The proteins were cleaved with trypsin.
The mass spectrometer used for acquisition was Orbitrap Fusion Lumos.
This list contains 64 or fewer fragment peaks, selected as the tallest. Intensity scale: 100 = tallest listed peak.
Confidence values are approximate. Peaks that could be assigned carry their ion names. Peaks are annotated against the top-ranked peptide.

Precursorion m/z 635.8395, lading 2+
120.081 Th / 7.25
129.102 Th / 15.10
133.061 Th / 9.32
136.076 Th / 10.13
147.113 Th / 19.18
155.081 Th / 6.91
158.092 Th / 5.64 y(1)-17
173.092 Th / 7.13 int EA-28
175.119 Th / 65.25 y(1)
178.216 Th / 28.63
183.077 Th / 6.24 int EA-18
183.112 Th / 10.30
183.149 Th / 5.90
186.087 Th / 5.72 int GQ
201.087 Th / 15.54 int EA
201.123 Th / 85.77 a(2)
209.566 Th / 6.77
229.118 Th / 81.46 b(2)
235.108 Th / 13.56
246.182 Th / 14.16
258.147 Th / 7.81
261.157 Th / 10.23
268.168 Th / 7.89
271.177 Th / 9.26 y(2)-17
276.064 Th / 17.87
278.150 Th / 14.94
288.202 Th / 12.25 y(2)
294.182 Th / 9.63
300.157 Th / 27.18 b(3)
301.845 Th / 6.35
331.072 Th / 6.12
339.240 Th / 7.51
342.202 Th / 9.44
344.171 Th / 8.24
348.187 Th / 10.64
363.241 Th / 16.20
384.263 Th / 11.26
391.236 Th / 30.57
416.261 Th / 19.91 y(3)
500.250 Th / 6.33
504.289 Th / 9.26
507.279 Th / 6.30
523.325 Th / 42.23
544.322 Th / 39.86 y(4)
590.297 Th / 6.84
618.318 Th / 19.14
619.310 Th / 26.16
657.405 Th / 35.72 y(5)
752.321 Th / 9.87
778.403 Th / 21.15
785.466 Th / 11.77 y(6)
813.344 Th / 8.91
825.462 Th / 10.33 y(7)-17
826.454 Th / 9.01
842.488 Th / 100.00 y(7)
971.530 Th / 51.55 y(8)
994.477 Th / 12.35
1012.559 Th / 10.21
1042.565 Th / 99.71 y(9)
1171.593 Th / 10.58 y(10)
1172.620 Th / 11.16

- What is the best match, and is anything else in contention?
  VEAEGQLQQLR - 99%

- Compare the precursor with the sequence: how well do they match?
  Calc. m/z 635.8411, error -2.6 ppm.

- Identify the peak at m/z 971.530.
  mz=971.530; ion=y(8); description=the last 8 residues (EGQLQQLR), charge 1+